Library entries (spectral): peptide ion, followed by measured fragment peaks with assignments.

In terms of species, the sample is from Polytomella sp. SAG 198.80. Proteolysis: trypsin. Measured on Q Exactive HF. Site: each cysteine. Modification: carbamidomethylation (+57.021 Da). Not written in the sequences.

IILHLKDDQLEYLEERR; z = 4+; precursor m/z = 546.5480
994.481	42 (y7)
977.463	58 (y7-NH3)
965.534	37
922.462	119 (y14++)
920.476	31
909.464	44
892.426	28
885.467	112
878.505	24
865.442	38 (y6)
853.933	1000 (y13++)
848.422	45 (y6-NH3)
844.916	117
838.396	24
821.404	86
805.419	51
797.391	775 (y12++)
793.386	131
788.381	129 (y12-H2O++)
773.395	56
771.429	82
765.417	46
762.916	61
755.379	22
751.380	67
733.344	359 (y11++)
724.340	41 (y11-H2O++)
720.304	17
717.344	26
714.338	77
713.838	40
705.398	37
703.380	17
690.692	56 (y16+++)
689.388	35
685.342	69
679.344	27
675.831	246 (y10++)
672.341	17
661.344	14
653.003	126 (y15+++)
620.355	218
618.320	228 (y9++)
615.311	502 (y14+++)
611.831	33
609.303	165
600.286	25
590.321	72
583.301	17
572.269	35 (y4-NH3)
569.961	16
566.256	15
559.357	15
554.289	74 (y8++)
536.778	18
512.263	12
497.746	66 (y7++)
488.740	22 (y7-H2O++)
475.284	19
472.271	26
461.986	13
460.260	12 (y3)
443.232	11 (y3-NH3)
433.226	61 (y6++)
364.232	68 (int. ILH)
363.181	12
362.199	17
346.221	11
333.189	41
331.216	17 (y2)
286.137	25
251.149	98 (int. LH)
234.121	18
230.634	17 (y3++)
229.116	18
227.174	24 (b2)
223.154	43 (int. LH-CO)
213.159	15
201.122	16
199.179	73 (a2)
185.164	31
175.118	25 (y1)
159.091	11
147.112	14
136.075	13 (Imm-Y)
129.102	26
120.080	18
110.071	24 (Imm-H)
Match confidence: 99%

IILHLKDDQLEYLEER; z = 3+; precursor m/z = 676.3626
1550.744	484
1437.679	662 (y11)
1309.583	510 (y10)
1193.565	283
1128.584	99
1079.533	236 (y8)
1076.599	173 (b9)
1062.506	273 (y8-NH3)
1043.478	102
963.514	94
951.469	540 (y7)
946.495	119
923.432	116
900.948	169 (y14++)
859.441	90
850.435	140
844.416	293 (y13++)
838.390	1000 (y6)
833.402	105
831.438	75
824.368	59
820.378	211 (y6-H2O)
815.382	34
806.374	37
775.882	81 (y12++)
764.428	57
760.362	32
739.401	47
737.349	35
725.296	31
722.376	48
719.338	99 (y11++)
709.349	920 (y5)
700.429	37
692.316	34 (y5-NH3)
657.353	18
654.297	27
647.383	19
643.842	77
619.319	19
609.297	30
605.292	38
603.337	22
600.289	30
597.288	26
592.296	35
590.400	51 (b5)
583.263	22
581.348	27
572.842	15
571.263	19
565.291	16
562.407	18 (a5)
550.295	18
546.286	252 (y4)
538.786	20
530.293	49 (b9-NH3++)
492.229	13
490.254	16
487.214	12 (int. KDDQ)
483.286	39
477.318	94 (b4)
472.243	16
468.268	18
449.322	23 (a4)
435.232	15
433.203	98 (y3)
428.247	48
425.724	12
416.179	13 (y3-NH3)
410.239	16
408.205	12
406.197	15 (int. LEY)
398.165	17
394.251	13
392.233	19
370.205	12
364.232	89 (int. ILH)
351.165	19
325.184	11
304.160	113 (y2)
303.900	14
269.123	12
251.149	115 (int. LH)
244.164	45
243.132	19 (int. LE)
234.122	14
227.175	73 (b2)
225.121	14 (int. LE-H2O)
223.154	35 (int. LH-CO)
215.138	27 (int. LE-CO)
199.180	121 (a2)
197.128	27
175.118	48 (y1)
169.133	12
147.112	17
136.075	26 (Imm-Y)
129.102	43
120.080	13
110.071	21 (Imm-H)
Match confidence: 99%

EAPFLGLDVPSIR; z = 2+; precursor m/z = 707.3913
1213.678	168 (y11)
1129.581	57
1116.627	240 (y10)
1062.514	48
1009.571	50
969.573	702 (y9)
945.489	39
882.516	40
856.486	1000 (y8)
846.445	42
837.523	40
799.465	86 (y7)
721.266	25
710.379	27 (b7-H2O)
686.383	206 (y6)
676.342	21
622.294	29
607.353	19 (y11++)
578.300	26
571.355	415 (y5)
472.289	128 (y4)
455.261	53 (y4-NH3)
445.208	23 (b4)
433.203	28
427.198	21 (b4-H2O)
415.234	13 (int. PFLG)
399.203	26
358.212	30 (y3-NH3)
318.180	14 (int. FLG)
303.916	12
280.128	42 (b3-H2O)
261.157	14 (int. FL)
245.128	82 (int. PF)
233.165	10 (int. FL-CO)
217.133	86 (int. PF-CO)
175.119	30 (y1)
159.092	15
147.113	11
136.076	12
129.102	19
120.080	34 (Imm-F)
Match confidence: 99%